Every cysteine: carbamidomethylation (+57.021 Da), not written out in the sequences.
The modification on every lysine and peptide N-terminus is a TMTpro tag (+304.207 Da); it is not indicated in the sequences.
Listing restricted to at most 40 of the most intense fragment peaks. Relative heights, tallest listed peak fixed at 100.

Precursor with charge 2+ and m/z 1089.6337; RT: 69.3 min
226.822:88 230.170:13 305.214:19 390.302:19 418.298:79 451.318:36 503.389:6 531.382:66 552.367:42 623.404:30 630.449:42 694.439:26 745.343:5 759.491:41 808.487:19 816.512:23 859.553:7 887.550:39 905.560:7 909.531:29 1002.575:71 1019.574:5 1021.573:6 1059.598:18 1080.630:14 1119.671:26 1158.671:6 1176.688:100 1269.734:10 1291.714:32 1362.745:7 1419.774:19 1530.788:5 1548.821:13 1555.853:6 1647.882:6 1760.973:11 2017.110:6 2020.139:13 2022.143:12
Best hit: IIVEGAN[Deamidated]GPITNAATK
Posterior probability: 99%
Modifications: deamidation on N7
Precursor mass error: -1.1 ppm
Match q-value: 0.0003
Protein match: Glutamate dehydrogenase (Bd0717, Q6MPX2)
Residues: 318-333
Protein's organism: Bdellovibrio bacteriovorus
Stretches of unproven order: P9-I10
Marked peaks: 1176.688 y9+ | 418.298 b1+ | 1002.575 b7+ | 531.382 b2+ | 552.367 y2+ | 630.449 b3+ | 759.491 b4+ | 887.550 b6+ | 451.318 y1+ | 1291.714 y10+ | 623.404 y3+ | 909.531 y6+ | 694.439 y4+ | 1119.671 y8+ | 816.512 b5+ | 305.214 intact tag | 1419.774 y12+ | 808.487 y5+ | 390.302 a1+ | 1059.598 b8+ | 1080.630 prec-H2O++ | 1548.821 y13+ | 1760.973 y15+ | 1269.734 b10+ | 1362.745 y11+ | 859.553 a6+ | 1555.853 b13+ | 1158.671 y9-H2O+ | 503.389 a2+ | 1647.882 y14+

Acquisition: The proteins were cleaved with trypsin. The instrument used was Orbitrap Fusion Lumos.